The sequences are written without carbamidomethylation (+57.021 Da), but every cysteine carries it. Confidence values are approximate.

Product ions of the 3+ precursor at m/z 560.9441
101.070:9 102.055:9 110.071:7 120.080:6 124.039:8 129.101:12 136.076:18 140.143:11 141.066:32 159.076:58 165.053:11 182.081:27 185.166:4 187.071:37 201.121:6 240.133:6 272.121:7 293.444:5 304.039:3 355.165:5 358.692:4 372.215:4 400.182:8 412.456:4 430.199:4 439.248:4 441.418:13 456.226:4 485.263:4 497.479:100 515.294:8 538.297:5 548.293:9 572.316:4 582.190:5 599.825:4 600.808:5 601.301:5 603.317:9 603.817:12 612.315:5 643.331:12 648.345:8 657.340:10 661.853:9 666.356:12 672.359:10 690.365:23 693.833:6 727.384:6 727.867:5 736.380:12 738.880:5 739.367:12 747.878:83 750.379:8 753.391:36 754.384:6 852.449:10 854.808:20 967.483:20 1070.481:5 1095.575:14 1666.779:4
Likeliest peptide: GEN(deam)GVQKDVSQRSIY
Match confidence: 99%
PTMs: deamidation on N3 | Precursor mass error: -0.6 ppm | Share of listed intensity explained: 55% | Cleavages seen: 12 of 14 | Source protein: Semenogelin-1 (SEMG1, P04279) | Protein positions: 361-375 | Taxon: Homo sapiens | Measured neutral mass: 1679.810 Da
Explained peaks: imm Q at 101.070 | imm E at 102.055 | imm Y at 136.076 | a2 at 159.076 | y1 at 182.081 | b2 at 187.071 | SI internal at 201.121 | N(deam)GV internal at 272.121 | N(deam)GVQ internal at 400.182 | y4 at 538.297 | y9²⁺ at 548.293 | y10-H2O²⁺ at 603.317 | y10-H2O²⁺ isotope at 603.817 | y10²⁺ at 612.315 | y5-H2O at 648.345 | y11²⁺ at 661.853 | y5 at 666.356 | y12²⁺ at 690.365 | b13²⁺ at 693.833 | y13-H2O²⁺ at 738.880 | y13-NH3²⁺ at 739.367 | y13²⁺ at 747.878 | b14²⁺ at 750.379 | y6 at 753.391 | y7 at 852.449 | y8 at 967.483 | y9 at 1095.575

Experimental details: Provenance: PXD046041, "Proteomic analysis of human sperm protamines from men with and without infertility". The sample was obtained from Homo sapiens. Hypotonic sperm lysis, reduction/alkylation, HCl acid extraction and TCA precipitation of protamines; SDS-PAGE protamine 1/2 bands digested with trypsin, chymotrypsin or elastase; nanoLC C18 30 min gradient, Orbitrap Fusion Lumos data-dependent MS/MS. Proteins were cut into peptides with chymotrypsin. The data come from Orbitrap Fusion Lumos.